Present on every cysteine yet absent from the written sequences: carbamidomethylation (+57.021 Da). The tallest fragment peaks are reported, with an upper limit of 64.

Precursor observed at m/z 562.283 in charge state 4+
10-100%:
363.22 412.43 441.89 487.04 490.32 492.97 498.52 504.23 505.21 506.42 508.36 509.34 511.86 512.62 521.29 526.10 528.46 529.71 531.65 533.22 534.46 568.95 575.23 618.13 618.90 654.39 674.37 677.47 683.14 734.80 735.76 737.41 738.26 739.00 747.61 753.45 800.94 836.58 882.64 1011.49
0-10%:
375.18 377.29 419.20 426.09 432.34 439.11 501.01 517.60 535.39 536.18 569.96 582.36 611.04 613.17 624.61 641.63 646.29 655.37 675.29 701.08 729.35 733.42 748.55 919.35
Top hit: KFYTGGVEEVNFKTAAEEAR
Confidence in the match: almost certain, 99%
Other possibilities: none in contention
Calculated mass: 2245.1015 Da; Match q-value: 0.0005; Measured neutral mass: 2245.103 Da
What each peak is: 747.61 (y13²⁺ or y7), 683.14 (y12²⁺), 531.65 (y14³⁺), 654.39 (b6), 575.23 (y5), 753.45 (b7), 568.95 (y10²⁺), 882.64 (b8), 504.23 (y4), 441.89 (b8²⁺), 836.58 (b15²⁺), 1011.49 (b9), 800.94 (b14²⁺), 646.29 (y6), 375.18 (y3), 613.17 (b11²⁺), 377.29 (b7²⁺), 655.37 (b6+i), 439.11 (b3)

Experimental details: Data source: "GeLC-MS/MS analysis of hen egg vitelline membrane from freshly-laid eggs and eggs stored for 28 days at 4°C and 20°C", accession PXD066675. This one is from Gallus gallus. Conditions of this sample: strain: Lohmann Tradition laying hens; material: egg vitelline membrane; time: 28 days storage; treatment: storage at 20 °C. Proteins were proteolysed with trypsin. Spectra from LTQ Orbitrap Velos. Fragment tolerance: 0.5 m/z.